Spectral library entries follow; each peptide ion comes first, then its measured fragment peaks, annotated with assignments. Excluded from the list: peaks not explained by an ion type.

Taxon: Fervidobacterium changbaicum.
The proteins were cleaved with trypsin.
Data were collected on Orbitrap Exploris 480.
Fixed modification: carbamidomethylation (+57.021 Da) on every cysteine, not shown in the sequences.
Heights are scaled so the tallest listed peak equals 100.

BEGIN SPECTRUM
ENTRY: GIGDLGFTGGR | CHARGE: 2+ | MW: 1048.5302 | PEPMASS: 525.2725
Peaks
[120.080] 65 imm. F
[143.118] 100 a2
[158.092] 9 y1-NH3
[171.113] 31 b2
[175.119] 23 y1
[200.139] 8 a3
[228.134] 7 b3
[289.162] 5 y3
[343.160] 11 b4
[390.209] 14 y4
[537.275] 13 y5
[594.299] 51 y6
[707.385] 37 y7
[822.415] 12 y8
[879.429] 62 y9
END SPECTRUM
Probability: 0.99

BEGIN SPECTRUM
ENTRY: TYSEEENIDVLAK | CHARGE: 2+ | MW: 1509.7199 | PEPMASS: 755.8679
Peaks
[129.102] 4 y1-H2O
[130.085] 3 y1-NH3
[136.075] 17 imm. Y
[147.113] 7 y1
[189.087] 6 SE-CO internal
[200.138] 1 y2-H2O
[217.082] 6 SE internal
[218.150] 10 y2
[228.133] 2 NI internal
[237.123] 100 a2
[241.082] 2 EE-H2O internal
[244.093] 2 EN internal
[251.102] 2 YS internal
[259.093] 4 EE internal
[265.118] 19 b2
[328.114] 2 SEE-H2O internal
[331.233] 10 y3
[334.139] 4 b3-H2O
[343.163] 2 NID internal
[346.125] 4 SEE internal
[352.149] 5 b3
[430.302] 7 y4
[442.229] 2 NIDV internal
[463.181] 2 b4-H2O
[545.329] 9 y5
[658.409] 4 y6
[772.455] 7 y7
[901.500] 8 y8
[1013.514] 3 y9-NH3
[1030.534] 10 y9
[1159.589] 6 y10
[1228.604] 3 y11-H2O
[1246.616] 23 y11
END SPECTRUM
Probability: 0.99

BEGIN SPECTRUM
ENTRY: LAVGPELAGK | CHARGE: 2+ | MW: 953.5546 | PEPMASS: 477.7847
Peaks
[129.066] 8 AG internal
[129.102] 48 y1-H2O
[130.086] 11 y1-NH3
[143.118] 17 AV-CO internal
[147.112] 22 y1
[157.099] 8 VG internal
[157.134] 96 a2
[171.112] 13 AV internal
[185.128] 96 b2
[204.135] 16 y2
[227.101] 12 PE internal
[275.172] 26 y3
[284.124] 17 GPE internal
[307.682] 12 y6²⁺
[340.186] 12 PEL internal
[388.256] 17 y4
[397.209] 9 GPEL internal
[468.248] 10 PELAG internal
[614.352] 32 y6
[671.371] 100 y7
[770.440] 57 y8
[841.476] 34 y9
END SPECTRUM
Probability: 0.99

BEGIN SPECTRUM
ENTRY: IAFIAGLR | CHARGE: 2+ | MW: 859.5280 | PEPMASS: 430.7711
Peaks
[120.081] 100 imm. F
[157.133] 36 a2
[158.092] 8 y1-NH3
[171.113] 1 GL internal
[175.119] 17 y1
[185.128] 32 b2
[191.118] 3 AF-CO internal
[219.113] 3 AF internal
[233.165] 16 FI-CO internal
[242.149] 2 IAG internal
[261.160] 5 FI internal
[271.177] 1 y2-NH3
[328.197] 4 y3-NH3
[332.197] 8 b3
[345.224] 9 y3
[389.217] 2 FIAG internal
[399.236] 5 y4-NH3
[416.261] 45 y4
[512.318] 1 y5-NH3
[529.345] 28 y5
[659.390] 2 y6-NH3
[676.413] 58 y6
[747.450] 44 y7
END SPECTRUM
Probability: 0.99

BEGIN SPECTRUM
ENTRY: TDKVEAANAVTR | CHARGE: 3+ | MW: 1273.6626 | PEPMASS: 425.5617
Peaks
[175.118] 36 y1
[189.088] 30 a2
[259.139] 29 y2-NH3
[276.167] 100 y2
[375.236] 78 y3
[446.272] 93 y4
[560.317] 83 y5
[644.326] 37 b6
END SPECTRUM
Probability: 0.99